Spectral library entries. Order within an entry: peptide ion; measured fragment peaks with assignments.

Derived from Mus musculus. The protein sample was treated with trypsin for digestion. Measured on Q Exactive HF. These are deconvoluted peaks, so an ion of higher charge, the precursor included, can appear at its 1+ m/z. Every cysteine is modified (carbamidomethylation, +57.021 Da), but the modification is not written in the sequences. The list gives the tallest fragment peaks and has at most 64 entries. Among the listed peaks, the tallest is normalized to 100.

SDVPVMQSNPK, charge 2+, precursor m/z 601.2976
101.072 23 Q immonium
104.054 67 M immonium
104.139 15
113.185 9
117.137 8
118.483 8
118.486 12
121.259 8
129.103 60 y1-H2O
136.490 9
147.113 14 y1
150.935 11
152.526 9
155.521 8
157.750 8
158.006 8
164.668 8
169.134 50
171.033 9
173.056 14
180.170 8
186.088 13
190.868 9
197.129 18
203.067 9 b2
229.384 84
244.166 15 y2
260.197 28
295.471 8
302.925 9
315.492 10
317.128 23
321.032 9
342.203 9
359.205 9
359.265 10
364.032 8
371.244 8
406.289 10
438.539 10
443.217 60
450.735 63 y8^2+
457.252 9
461.893 9
517.749 9
534.307 10
565.878 10
591.785 11
611.803 9
616.711 9
634.153 9
704.340 57 y6
713.822 10
731.350 20
788.371 21
803.413 11 y7
838.481 30
885.426 62
900.460 100 y8
Estimated confidence: 99%

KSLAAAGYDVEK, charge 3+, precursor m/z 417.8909
101.071 4 int. AG-CO
110.072 2
120.081 86
129.066 3 int. AG
129.102 54 y1-H2O
130.086 25 y1-NH3
136.076 51 Y immonium
147.113 83 y1
155.118 12
159.076 5
159.092 3
170.060 5
173.092 2
173.128 3 int. SL-CO
175.119 5
187.108 9 int. DV-CO
193.097 23 int. GY-CO
201.087 11
201.123 7 int. SL
215.103 4 int. DV
221.092 4 int. GY
226.155 2
228.135 8
229.118 6 int. VE
229.510 3
233.165 97
240.134 10
242.186 11
249.159 4
254.150 34 int. SLA-H2O
257.161 9
258.145 36 y2-H2O
260.197 57
261.160 12
272.160 9 int. SLA
275.171 12
276.155 16 y2
300.156 7
329.218 6 b3
336.119 15 int. GYD
339.203 3
343.198 5 int. SLAA
347.229 19
357.212 6 y3-H2O
374.240 15
375.224 14 y3
382.245 8 b4-H2O
383.229 5 b4-NH3
400.255 100 b4
407.193 4
428.214 5
443.298 4 a5
453.282 7 b5-H2O
471.293 53 b5
490.251 38 y4
503.282 8
542.328 2 b6
574.320 87
593.304 5
599.352 7 b7
653.314 11 y5
687.404 12
710.335 34 y6
781.374 6 y7
Estimated confidence: 99%